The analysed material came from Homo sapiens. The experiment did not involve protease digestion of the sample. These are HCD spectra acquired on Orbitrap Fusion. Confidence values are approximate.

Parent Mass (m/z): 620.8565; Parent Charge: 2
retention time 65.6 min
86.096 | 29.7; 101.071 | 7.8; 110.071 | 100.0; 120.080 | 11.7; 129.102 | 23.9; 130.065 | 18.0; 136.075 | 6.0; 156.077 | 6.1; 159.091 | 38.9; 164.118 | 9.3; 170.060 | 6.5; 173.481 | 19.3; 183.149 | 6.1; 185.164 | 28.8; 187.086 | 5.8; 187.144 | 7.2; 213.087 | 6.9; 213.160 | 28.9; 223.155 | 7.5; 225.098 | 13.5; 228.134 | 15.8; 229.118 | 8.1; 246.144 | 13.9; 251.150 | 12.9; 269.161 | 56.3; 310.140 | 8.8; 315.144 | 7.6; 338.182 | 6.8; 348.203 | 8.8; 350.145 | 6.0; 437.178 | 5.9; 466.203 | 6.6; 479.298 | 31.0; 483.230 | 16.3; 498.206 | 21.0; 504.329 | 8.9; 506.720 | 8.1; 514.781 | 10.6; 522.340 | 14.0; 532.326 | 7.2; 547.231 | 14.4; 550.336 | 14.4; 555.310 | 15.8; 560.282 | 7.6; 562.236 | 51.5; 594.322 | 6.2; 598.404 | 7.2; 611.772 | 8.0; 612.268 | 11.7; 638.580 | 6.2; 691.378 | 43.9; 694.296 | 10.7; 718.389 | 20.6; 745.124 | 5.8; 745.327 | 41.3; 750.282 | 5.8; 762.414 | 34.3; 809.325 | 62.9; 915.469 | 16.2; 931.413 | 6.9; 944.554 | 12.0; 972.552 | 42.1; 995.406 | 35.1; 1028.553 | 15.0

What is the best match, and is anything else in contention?
VLLSHPDPLHL
Assignment confidence: 99%

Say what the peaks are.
{"86.096": "Imm-L/I", "110.071": "Imm-H", "185.164": "a2", "213.087": "int. PD", "213.160": "b2", "225.098": "int. SH", "251.150": "y2-H2O", "269.161": "y2", "310.140": "int. PDP", "338.182": "int. LSH", "348.203": "int. PLH", "350.145": "int. HPD", "437.178": "int. SHPD", "479.298": "y4", "514.781": "y9++", "522.340": "a5", "532.326": "b5-H2O", "550.336": "b5", "555.310": "b10++", "560.282": "int. PDPLH", "594.322": "y5", "691.378": "y6", "762.414": "b7", "915.469": "y8", "944.554": "a9", "972.552": "b9", "1028.553": "y9"}

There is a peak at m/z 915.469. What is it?
m/z 915.469 is due to y8, that is, the last 8 residues (SHPDPLHL), charge 1+.